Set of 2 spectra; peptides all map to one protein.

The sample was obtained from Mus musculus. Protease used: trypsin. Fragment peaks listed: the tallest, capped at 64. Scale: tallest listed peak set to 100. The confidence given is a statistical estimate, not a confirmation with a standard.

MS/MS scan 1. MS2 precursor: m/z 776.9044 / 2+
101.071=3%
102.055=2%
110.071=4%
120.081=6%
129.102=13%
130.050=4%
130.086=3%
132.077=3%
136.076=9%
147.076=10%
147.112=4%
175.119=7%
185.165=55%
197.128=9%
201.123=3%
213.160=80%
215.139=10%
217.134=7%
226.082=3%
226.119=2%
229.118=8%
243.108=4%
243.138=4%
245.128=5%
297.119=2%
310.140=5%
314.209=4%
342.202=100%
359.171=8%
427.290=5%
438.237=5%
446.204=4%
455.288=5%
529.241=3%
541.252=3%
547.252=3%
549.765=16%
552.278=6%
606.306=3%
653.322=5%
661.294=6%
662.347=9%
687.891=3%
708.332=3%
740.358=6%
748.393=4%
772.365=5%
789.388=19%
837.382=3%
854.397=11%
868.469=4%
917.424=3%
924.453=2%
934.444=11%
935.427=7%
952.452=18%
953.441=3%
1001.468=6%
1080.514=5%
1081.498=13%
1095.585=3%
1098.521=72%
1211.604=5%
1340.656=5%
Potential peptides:
1. IVEIPFNSTNKYQ [0.99]
Annotated peaks: 147.08 [y1], 310.14 [y2], 438.24 [y3], 552.28 [y4], 653.32 [y5], 740.36 [y6], 854.40 [y7], 1001.47 [y8], 1098.52 [y9], 549.77 [y9++], 1211.60 [y10], 606.31 [y10++], 1340.66 [y11], 213.16 [b2], 342.20 [b3], 455.29 [b4], 130.05 [y1-NH3], 1080.51 [y9-H2O], 1081.50 [y9-NH3], 541.25 [y9-NH3++], 185.17 [a2], 314.21 [a3], 427.29 [a4], 201.12 [internal VE-CO], 217.13 [internal PF-CO], 229.12 [internal VE], 245.13 [internal PF], 359.17 [internal PFN], 446.20 [internal PFNS], 547.25 [internal PFNST], 661.29 [internal PFNSTN], 101.07 [Imm-Q], 102.06 [Imm-E], 120.08 [Imm-F], 136.08 [Imm-Y]

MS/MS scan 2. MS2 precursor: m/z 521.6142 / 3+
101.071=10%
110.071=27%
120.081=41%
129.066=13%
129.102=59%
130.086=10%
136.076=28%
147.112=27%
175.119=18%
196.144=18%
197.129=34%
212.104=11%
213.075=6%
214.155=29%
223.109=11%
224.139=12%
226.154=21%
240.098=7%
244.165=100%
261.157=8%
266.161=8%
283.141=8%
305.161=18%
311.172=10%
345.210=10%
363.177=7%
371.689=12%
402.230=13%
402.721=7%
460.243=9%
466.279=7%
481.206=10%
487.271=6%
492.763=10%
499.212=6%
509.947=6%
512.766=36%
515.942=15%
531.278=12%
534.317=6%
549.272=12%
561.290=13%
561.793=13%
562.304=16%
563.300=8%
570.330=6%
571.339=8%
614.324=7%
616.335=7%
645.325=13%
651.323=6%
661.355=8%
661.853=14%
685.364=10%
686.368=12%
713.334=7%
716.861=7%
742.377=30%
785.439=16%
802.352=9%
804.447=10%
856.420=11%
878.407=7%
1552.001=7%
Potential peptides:
1. QLSIHKNPNASEPK [0.99]
Annotated peaks: 147.11 [y1], 244.17 [y2], 460.24 [y4], 531.28 [y5], 645.33 [y6], 742.38 [y7], 371.69 [y7++], 856.42 [y8], 492.76 [y9++], 561.29 [y10++], 661.36 [y12++], 129.10 [y1-H2O], 130.09 [y1-NH3], 226.15 [y2-H2O], 363.18 [y7-NH3++], 224.14 [b2-H2O], 311.17 [b3-H2O], 562.30 [b5-NH3], 345.21 [b6-H2O++], 804.45 [b7-NH3], 402.23 [b7-H2O++], 402.72 [b7-NH3++], 101.07 [a1], 214.16 [a2], 515.94 [parent-NH3+++], 212.10 [internal NP], 266.16 [internal HK], 283.14 [internal PNA], 466.28 [internal SIHK], 110.07 [Imm-H], 561.79 [y10++ iso1]

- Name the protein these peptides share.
  Sodium/potassium-transporting ATPase subunit alpha-1 (Atp1a1, Q8VDN2).

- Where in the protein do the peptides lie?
  IVEIPFNSTNKYQ (477-489), QLSIHKNPNASEPK (489-502).

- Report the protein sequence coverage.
  3% of the protein: 26 of 1023 residues.